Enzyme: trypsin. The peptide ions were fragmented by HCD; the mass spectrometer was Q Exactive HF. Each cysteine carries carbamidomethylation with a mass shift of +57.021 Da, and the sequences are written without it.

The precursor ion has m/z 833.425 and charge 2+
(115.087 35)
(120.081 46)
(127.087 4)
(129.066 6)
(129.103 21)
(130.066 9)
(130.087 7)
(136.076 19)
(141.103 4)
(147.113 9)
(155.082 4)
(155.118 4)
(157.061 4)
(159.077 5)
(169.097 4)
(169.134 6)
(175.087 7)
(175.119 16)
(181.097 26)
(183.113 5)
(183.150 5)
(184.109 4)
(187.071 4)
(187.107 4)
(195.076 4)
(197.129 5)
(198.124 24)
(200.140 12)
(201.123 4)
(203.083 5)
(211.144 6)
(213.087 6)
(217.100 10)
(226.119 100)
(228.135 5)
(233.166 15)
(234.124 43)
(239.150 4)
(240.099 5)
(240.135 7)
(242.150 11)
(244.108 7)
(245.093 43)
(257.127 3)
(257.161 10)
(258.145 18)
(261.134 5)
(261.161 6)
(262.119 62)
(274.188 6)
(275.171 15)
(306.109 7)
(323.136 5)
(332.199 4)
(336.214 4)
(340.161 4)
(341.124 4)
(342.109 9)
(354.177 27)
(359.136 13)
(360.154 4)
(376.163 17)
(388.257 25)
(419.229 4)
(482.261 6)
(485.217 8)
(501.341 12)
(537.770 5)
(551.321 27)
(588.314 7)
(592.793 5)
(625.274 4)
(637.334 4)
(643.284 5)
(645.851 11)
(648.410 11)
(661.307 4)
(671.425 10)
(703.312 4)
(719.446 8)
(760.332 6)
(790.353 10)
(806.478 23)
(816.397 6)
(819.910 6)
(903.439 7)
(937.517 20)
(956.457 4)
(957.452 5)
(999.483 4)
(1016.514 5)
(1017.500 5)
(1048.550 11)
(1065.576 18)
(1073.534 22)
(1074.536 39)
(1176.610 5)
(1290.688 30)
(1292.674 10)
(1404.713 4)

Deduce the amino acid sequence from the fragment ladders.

The 2+ precursor ion, m/z 833.425, has neutral mass 1664.835 Da.

For the y series, read from the C-terminus and start from water plus a proton (19.018):
y1 147.113: +128.095 = K
y2 275.171: +128.058 = Q
y3 388.257: +113.086 = L/I
y4 501.341: +113.084 = L/I
y5 648.410: +147.069 = F
y6 719.446: +71.036 = A
y7 806.478: +87.032 = S
y8 937.517: +131.039 = M
y9 1065.576: +128.059 = Q
y11 1290.688: +225.112 = a gap, perhaps P + Q
From the end of the y ladder to the whole peptide (MH+): 375.15 = residues not identified by this step

Starting from a proton (1.007), the b series reads from the N-terminus:
b2 262.119: +261.112 = a gap, perhaps F + N
b3 376.163: +114.044 = N

Partial sequence: <261.112>N<225.112>QMSAFLLQK. L = Leu or Ile.

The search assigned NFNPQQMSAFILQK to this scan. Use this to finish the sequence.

- NF: calculated 261.111, observed 261.112
- PQ: calculated 225.111, observed 225.112
Its calculated mass is 1664.834 Da, and the precursor gives 1664.835.

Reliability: high
Fragment ions: Imm-F (120.08), y1-H2O (129.10), y1-NH3 (130.09), y1 (147.11), a2 (234.12), b2-H2O (244.11), b2-NH3 (245.09), y2-H2O (257.16), y2-NH3 (258.15), b2 (262.12), y2 (275.17), AFI internal (332.20), NPQ internal (340.16), PQQ internal (354.18), b3-NH3 (359.14), b3 (376.16), y3 (388.26), SAFI internal (419.23), PQQM internal (485.22), y4 (501.34), y10-H2O++ (588.31), y11-NH3++ (637.33), PQQMSA internal (643.28), y11++ (645.85), y5 (648.41), y6 (719.45), y7 (806.48), y8 (937.52), y9-NH3 (1048.55), y9 (1065.58), y10-NH3 (1176.61), y11 (1290.69)